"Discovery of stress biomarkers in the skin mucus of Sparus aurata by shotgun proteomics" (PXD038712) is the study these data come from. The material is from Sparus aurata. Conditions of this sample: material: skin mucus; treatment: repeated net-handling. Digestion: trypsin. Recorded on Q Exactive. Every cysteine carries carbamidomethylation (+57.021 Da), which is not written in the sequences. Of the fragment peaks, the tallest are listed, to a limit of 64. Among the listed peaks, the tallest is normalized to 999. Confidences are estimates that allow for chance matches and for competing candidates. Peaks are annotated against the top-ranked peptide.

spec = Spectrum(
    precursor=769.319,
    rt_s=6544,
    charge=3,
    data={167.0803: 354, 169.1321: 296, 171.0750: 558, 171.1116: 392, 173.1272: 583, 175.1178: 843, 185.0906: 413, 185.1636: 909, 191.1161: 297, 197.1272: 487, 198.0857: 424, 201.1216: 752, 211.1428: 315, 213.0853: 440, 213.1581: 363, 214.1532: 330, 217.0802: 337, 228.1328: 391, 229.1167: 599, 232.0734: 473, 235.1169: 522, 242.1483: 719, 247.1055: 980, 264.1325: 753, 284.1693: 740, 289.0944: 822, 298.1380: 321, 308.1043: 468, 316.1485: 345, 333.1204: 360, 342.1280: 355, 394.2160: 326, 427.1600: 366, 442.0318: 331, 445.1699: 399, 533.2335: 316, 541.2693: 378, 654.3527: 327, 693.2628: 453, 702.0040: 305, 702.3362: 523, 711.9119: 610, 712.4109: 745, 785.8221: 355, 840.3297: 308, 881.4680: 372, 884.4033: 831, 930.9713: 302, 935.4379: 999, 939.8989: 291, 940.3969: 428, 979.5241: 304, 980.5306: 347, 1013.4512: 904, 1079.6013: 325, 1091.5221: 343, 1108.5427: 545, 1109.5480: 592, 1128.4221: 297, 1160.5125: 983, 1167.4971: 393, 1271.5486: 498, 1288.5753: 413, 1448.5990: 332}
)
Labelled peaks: y2+ (284.1693); y4+ (541.2693); y5+ (654.3527); y7+ (884.4033); y8+ (1013.4512); y9+ (1160.5125); y10+ (1288.5753); y11+ (1448.5990); y3-H2O+ (394.2160); y10-NH3+ (1271.5486); b5-H2O+ (533.2335); b6-H2O+ (693.2628); b7-H2O+ (840.3297); b9-H2O+ (1128.4221); a2+ (264.1325); int(TAC) (333.1204)
Likeliest peptide: QYSTACFCQFEDDLEQHK - 90%
PTMs: only the fixed ones
Bonds covered: 8 of 17
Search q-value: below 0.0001
Species: Sparus aurata
Residues the ladder does not order: Q1-F7, E15-Q16, H17-K18